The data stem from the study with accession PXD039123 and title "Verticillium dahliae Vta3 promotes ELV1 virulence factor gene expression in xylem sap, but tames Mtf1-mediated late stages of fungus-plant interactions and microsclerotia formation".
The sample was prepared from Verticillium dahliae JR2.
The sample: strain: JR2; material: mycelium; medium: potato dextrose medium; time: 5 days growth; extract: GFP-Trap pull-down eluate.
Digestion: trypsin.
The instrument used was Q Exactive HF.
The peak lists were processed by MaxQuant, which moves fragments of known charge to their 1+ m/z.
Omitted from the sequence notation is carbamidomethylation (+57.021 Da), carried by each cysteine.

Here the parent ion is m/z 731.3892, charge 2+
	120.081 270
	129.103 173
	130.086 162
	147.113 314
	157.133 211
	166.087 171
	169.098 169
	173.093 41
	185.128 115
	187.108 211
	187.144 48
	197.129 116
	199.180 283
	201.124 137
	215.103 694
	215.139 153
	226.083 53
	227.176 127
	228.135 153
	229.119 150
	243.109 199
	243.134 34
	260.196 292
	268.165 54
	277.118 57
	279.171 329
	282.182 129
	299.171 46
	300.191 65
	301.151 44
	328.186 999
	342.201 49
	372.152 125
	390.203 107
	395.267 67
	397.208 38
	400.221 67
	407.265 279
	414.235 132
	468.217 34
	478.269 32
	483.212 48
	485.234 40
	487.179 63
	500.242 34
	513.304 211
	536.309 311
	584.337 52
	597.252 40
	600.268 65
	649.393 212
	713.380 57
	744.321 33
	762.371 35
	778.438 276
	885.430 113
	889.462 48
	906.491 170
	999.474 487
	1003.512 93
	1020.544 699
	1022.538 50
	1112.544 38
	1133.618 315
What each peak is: 120.081 is immonium F; 166.087 is y1; 187.144 is a2; 197.129 is b2-18; 215.139 is b2; 268.165 is b3-18; 279.171 is y2; 299.171 is internal-AQV; 301.151 is internal-TAQ; 397.208 is b4-17; 400.221 is internal-TAQV; 414.235 is b4; 513.304 is b5; 584.337 is b6; 713.380 is b7; 885.430 is b9; 999.474 is b10
Top hit: ITAQVAEGDNIAIF (confidence 90%)
Chemical formula: C65H104N16O22
Precursor error: +8.7 ppm
Share of listed intensity explained: 23%
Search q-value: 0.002
Peptide ends: one end was not made by the enzyme
Residues the ladder does not order: I1-T2, A3-Q4, G8-D9, I11-A12